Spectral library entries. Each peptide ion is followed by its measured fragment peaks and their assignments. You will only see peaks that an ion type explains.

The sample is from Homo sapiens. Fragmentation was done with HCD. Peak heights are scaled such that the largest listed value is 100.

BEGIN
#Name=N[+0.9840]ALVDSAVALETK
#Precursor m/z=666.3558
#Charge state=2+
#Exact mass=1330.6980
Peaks
129.102 (9) (y1-H2O+)
130.087 (4) (y1-NH3+)
147.113 (8) (y1+)
157.134 (3) (internal-AL-CO)
159.076 (19) (a2+)
185.129 (4) (internal-AL)
185.165 (14) (internal-LV-CO)
187.071 (57) (b2+)
213.160 (7) (internal-LV)
248.161 (13) (y2+)
256.093 (3) (internal-DSA-H2O)
272.160 (13) (a3+)
274.104 (4) (internal-DSA)
300.155 (84) (b3+)
328.185 (5) (internal-LVD)
329.183 (4) (internal-SAVA)
359.192 (10) (y3-H2O+)
371.230 (4) (a4+)
373.172 (8) (internal-VDSA)
377.203 (13) (y3+)
399.225 (9) (b4+)
490.287 (16) (y4+)
561.324 (26) (y5+)
654.307 (3) (b7-H2O+)
660.392 (20) (y6+)
731.428 (10) (y7+)
818.461 (26) (y8+)
915.478 (7) (y9-H2O+)
916.467 (3) (y9-NH3+)
933.488 (100) (y9+)
1014.553 (4) (y10-H2O+)
1032.557 (56) (y10+)
1145.643 (5) (y11+)
END
Probability: 0.99

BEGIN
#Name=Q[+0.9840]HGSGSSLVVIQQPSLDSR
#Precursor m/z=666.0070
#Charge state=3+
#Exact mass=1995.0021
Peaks
239.115 (4) (a2+)
242.149 (11) (internal-IQ)
257.124 (11) (internal-QQ)
262.151 (28) (y2+)
337.676 (12) (y6++)
370.204 (5) (internal-IQQ)
378.169 (5) (b8++)
427.700 (19) (b9++)
456.729 (5) (y8-H2O++)
477.235 (13) (b10++)
513.763 (4) (y9-NH3++)
555.222 (3) (b6+)
577.293 (4) (y5+)
624.232 (5) (b7-H2O+)
642.244 (5) (b7+)
656.333 (6) (y6-H2O+)
674.345 (100) (y6+)
737.322 (13) (b8-H2O+)
755.327 (27) (b8+)
785.381 (11) (y7-NH3+)
802.400 (23) (y7+)
836.385 (10) (b9-H2O+)
854.396 (53) (b9+)
913.434 (17) (y8-NH3+)
930.458 (34) (y8+)
935.454 (10) (b10-H2O+)
953.469 (45) (b10+)
1043.546 (20) (y9+)
1066.549 (11) (b11+)
END
Probability: 0.99

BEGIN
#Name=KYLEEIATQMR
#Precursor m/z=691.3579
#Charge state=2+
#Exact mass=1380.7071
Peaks
136.075 (3) (immonium Y)
175.119 (9) (y1+)
249.159 (4) (internal-YL-CO)
264.168 (2) (a2+)
275.139 (4) (b2-NH3+)
277.154 (4) (internal-YL)
292.165 (32) (b2+)
306.159 (9) (y2+)
372.175 (2) (internal-LEE)
377.251 (3) (a3+)
387.239 (8) (b3-H2O+)
405.248 (18) (b3+)
406.195 (2) (internal-YLE)
434.217 (12) (y3+)
506.292 (2) (a4+)
516.284 (8) (b4-H2O+)
534.289 (17) (b4+)
535.263 (23) (y4+)
606.300 (53) (y5+)
627.316 (12) (y10++)
645.317 (4) (b5-H2O+)
663.334 (22) (b5+)
682.353 (25) (precursor-H2O++)
682.848 (55) (precursor-NH3++)
719.383 (47) (y6+)
776.415 (21) (b6+)
848.429 (51) (y7+)
959.459 (3) (y8-H2O+)
977.469 (65) (y8+)
1076.555 (3) (b9+)
1090.552 (100) (y9+)
1253.613 (74) (y10+)
END
Probability: 0.99

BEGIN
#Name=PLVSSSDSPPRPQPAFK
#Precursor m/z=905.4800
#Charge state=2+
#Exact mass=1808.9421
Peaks
120.081 (9) (immonium F)
129.103 (8) (y1-H2O+)
130.087 (4) (y1-NH3+)
147.113 (7) (y1+)
183.150 (41) (a2+)
211.145 (80) (b2+)
294.182 (13) (y2+)
310.214 (13) (b3+)
462.272 (32) (y4+)
562.817 (9) (y10++)
686.340 (28) (b7+)
687.385 (8) (y6+)
750.871 (11) (y14++)
758.888 (6) (b15++)
940.545 (8) (y8+)
1037.589 (70) (y9+)
1106.608 (8) (y10-H2O+)
1124.624 (100) (y10+)
1239.666 (10) (y11+)
1326.704 (12) (y12+)
1413.712 (10) (y13+)
1500.759 (23) (y14+)
END
Probability: 0.99